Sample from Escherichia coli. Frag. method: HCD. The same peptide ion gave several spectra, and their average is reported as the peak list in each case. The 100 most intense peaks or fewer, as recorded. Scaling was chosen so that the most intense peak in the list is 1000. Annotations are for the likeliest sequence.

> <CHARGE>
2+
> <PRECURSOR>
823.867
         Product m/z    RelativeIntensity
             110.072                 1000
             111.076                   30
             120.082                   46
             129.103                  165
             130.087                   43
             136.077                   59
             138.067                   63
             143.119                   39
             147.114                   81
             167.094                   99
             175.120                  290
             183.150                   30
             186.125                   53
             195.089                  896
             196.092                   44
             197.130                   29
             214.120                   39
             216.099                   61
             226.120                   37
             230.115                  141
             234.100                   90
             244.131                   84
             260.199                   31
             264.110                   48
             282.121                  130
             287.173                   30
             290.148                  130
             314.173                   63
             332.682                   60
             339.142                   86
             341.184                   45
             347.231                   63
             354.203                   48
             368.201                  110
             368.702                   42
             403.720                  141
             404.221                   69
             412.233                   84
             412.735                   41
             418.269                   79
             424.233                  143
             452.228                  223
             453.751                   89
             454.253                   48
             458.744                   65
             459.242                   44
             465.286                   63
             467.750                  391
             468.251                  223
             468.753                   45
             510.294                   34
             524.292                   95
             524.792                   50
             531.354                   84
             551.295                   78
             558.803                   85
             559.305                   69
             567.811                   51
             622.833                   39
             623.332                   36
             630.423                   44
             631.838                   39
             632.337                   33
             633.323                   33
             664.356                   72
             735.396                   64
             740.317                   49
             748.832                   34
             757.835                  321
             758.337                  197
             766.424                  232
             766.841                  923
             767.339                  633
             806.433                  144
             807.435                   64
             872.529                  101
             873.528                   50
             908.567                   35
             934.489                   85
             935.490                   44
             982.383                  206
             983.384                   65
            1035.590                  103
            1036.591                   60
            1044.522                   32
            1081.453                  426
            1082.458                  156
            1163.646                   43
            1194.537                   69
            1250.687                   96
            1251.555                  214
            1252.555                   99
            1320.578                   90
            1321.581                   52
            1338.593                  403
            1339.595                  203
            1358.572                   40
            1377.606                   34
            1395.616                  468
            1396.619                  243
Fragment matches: 175.120 = y1; 290.148 = y2; 195.089 = b2; 282.121 = b3; 339.142 = b4; 452.228 = b5; 551.295 = b6; 264.110 = b3-H2O; 167.094 = a2; 424.233 = a5; 110.072 = imm H; 111.076 = imm H 13C; 196.092 = b2 13C
Candidate peptides:
1. HGSGIVC[Carbamidomethyl]LC[Carbamidomethyl]ITD[Carboxy]DR (confidence 0.99)
Modifications: carbamidomethylation on C7, carbamidomethylation on C9 and carboxylation on D12
Molecular formula: C65H107N21O25S2
Monoisotopic mass: 1645.7188 Da